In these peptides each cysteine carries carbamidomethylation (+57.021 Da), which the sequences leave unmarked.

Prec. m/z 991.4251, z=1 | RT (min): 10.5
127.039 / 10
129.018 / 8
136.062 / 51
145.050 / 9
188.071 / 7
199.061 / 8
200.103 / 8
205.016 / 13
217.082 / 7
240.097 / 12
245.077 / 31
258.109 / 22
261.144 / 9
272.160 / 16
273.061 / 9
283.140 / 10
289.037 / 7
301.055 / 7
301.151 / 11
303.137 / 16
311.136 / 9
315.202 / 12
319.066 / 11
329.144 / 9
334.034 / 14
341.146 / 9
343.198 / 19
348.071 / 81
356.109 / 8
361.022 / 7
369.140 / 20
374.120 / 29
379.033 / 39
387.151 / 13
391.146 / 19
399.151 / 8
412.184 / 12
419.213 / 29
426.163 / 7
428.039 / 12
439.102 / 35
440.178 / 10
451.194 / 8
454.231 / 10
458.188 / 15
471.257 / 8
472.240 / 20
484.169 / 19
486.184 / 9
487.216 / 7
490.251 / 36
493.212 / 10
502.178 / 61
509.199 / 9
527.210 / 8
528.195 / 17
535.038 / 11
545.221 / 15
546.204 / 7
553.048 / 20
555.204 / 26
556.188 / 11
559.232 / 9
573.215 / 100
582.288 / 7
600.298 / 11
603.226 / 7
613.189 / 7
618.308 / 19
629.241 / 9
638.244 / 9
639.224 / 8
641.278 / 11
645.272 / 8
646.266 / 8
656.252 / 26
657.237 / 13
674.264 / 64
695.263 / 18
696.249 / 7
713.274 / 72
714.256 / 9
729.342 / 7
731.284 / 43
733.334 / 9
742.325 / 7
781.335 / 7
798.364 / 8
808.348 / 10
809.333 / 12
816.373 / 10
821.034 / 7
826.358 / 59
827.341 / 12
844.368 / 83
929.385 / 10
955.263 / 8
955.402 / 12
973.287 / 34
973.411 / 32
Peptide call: DEEQATGLE - 0.99
Elemental formula: C39H62N10O20; Theoretical neutral mass: 990.4142 Da; Precursor mass error: +3.7 ppm; Matched intensity: 57%; Cleavages seen: 7 of 8; Protein: Cytochrome c oxidase subunit 5B, mitochondrial (COX5B, P10606); Location: 40-48; Neutral mass: 990.418 Da; Residues whose order the peaks leave open: D1-E2
Matched peaks:
200.10: internal QA
217.08: a2
240.10: internal EQ-H2O
245.08: b2
258.11: internal EQ
261.14: y2
272.16: internal TGL
283.14: internal QAT-H2O
301.15: internal QAT
311.14: internal EQA-H2O
329.14: internal EQA
343.20: internal ATGL
369.14: internal EEQ-H2O
374.12: b3
387.15: internal EEQ
419.21: y4
458.19: internal EEQA
472.24: y5-H2O
484.17: b4-H2O
490.25: y5
502.18: b4
545.22: a5
555.20: b5-H2O
556.19: b5-NH3
573.22: b5
600.30: y6-H2O
618.31: y6
646.27: a6
656.25: b6-H2O
657.24: b6-NH3
674.26: b6
713.27: b7-H2O
714.26: b7-NH3
729.34: y7-H2O
731.28: b7
816.37: a8
826.36: b8-H2O
827.34: b8-NH3
844.37: b8
973.41: parent-H2O

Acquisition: The sample derives from Homo sapiens. Conditions of this sample: strain: A375; material: melanoma cells; genotype: wild type; extract: MHC class I immunopeptides (mild acid elution); method: Orbitrap Astral, data dependent acquisition. Undigested sample; no protease applied. Precursors were fragmented using HCD.